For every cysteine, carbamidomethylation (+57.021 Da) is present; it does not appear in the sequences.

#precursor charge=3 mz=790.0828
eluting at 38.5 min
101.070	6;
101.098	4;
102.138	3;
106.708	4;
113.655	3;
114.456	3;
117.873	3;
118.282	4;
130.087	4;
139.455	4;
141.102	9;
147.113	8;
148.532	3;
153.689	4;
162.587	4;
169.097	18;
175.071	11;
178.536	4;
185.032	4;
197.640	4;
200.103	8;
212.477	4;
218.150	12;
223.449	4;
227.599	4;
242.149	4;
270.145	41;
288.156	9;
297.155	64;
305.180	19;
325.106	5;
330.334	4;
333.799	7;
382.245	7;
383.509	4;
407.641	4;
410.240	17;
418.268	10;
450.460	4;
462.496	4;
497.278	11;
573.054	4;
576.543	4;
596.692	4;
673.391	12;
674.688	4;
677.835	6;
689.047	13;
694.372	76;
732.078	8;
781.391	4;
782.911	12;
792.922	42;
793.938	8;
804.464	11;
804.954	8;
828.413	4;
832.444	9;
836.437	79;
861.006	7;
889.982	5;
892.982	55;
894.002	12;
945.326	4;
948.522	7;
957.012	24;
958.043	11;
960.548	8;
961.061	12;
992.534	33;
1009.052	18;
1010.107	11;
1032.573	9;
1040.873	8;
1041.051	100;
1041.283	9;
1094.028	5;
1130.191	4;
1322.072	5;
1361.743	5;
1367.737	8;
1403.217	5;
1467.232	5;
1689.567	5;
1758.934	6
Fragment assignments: Q immonium (101.07) | y1-NH3 (130.09) | int. PA-CO (141.10) | y1 (147.11) | int. PA (169.10) | b2 (175.07) | int. AQ (200.10) | y2 (218.15) | int. QI (242.15) | b3-H2O (270.15) | b3 (288.16) | int. PAQ (297.16) | y3 (305.18) | int. IPAQ (410.24) | y4 (418.27) | y20+++ (694.37) | y15++ (792.92) | y16++ (836.44) | y17++ (892.98) | y18++ (957.01) | y19++ (992.53) | y20-CH4SO++ (1009.05) | y20++ (1041.05)
Candidate sequences:
#1 SSIPAQISPEGRAAM(+15.99)EPIVISAK	strong, 90%
Elemental formula: C102H174N28O34S; Precursor error: -8.5 ppm; Source protein: Talin-1 (TLN1, Q9Y490); Residues: 1582-1604; Precursor neutral mass: 2367.227 Da

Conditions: The sample material stems from Homo sapiens. The experiment used HCD for fragmentation.